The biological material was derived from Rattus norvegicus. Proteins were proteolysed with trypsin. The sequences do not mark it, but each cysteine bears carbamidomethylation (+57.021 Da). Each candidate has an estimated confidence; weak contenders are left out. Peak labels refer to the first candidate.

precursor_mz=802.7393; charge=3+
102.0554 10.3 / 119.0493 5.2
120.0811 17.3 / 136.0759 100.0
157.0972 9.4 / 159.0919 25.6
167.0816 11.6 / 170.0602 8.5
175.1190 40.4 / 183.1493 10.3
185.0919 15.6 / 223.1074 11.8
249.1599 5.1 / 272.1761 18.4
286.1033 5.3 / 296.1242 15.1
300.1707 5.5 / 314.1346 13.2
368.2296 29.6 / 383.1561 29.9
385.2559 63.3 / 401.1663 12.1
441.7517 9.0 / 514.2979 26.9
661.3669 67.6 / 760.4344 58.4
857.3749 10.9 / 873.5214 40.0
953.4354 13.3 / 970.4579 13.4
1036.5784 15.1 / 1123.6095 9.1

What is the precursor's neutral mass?
2405.196 Da. Working: subtract the proton mass 1.00728 from the m/z, then multiply by 3.

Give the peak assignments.
136.0759: imm Y, 661.3669: y(5), 385.2559: y(3), 760.4344: y(6), 175.1190: y(1), 873.5214: y(7), 368.2296: y(3)-NH3, 514.2979: y(4), 159.0919: imm W, 272.1761: a(2), 120.0811: imm F, 185.0919: internal PS, 1036.5784: y(8), 296.1242: internal PSE-H2O, 970.4579: b(8), 953.4354: b(8)-NH3, 314.1346: internal PSE, 401.1663: internal PSES, 167.0816: internal PS-H2O, 857.3749: b(7), 102.0554: imm E, 157.0972: internal PS-CO, 1123.6095: y(9), 300.1707: b(2)

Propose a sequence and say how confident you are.
WLQGNEELPSESYLVFEPLR
Probability correct: 99%
Next best: none

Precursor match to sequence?
The error is +2.4 ppm relative to the theoretical m/z of 802.7374.